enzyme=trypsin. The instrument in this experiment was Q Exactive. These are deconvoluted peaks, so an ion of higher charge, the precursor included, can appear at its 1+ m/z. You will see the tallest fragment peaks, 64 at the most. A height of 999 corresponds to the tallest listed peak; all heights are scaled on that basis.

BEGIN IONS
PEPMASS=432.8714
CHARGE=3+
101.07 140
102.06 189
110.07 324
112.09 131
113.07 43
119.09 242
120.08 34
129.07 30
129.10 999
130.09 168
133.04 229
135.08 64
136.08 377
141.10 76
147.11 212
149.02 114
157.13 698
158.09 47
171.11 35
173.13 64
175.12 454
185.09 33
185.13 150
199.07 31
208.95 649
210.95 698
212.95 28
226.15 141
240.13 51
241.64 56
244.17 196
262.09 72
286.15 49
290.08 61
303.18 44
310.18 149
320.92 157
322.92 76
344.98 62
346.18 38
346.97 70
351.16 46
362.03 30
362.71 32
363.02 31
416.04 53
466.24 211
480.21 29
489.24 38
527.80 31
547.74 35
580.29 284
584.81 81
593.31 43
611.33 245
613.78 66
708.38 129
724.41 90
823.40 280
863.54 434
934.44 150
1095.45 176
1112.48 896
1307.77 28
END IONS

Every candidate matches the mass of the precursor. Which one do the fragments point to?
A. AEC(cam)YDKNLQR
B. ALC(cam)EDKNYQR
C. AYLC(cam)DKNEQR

B, that is, ALC(cam)EDKNYQR. b and y ions matched to peaks: 2 for A, 8 for B and 2 for C.

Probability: 99%
Assignments:
y1	175.12
y2	303.18
y3	466.24
y4	580.29
y5	708.38
y6	823.40
y8	1112.48
b2	185.13
y1-NH3	158.09
y2-NH3	286.15
y5-NH3²⁺	346.18
y7-H2O	934.44
y8-NH3	1095.45
y8-H2O²⁺	547.74
a2	157.13
immonium Q	101.07
immonium E	102.06
immonium R-NH3	112.09
immonium C(cam)	133.04
immonium Y	136.08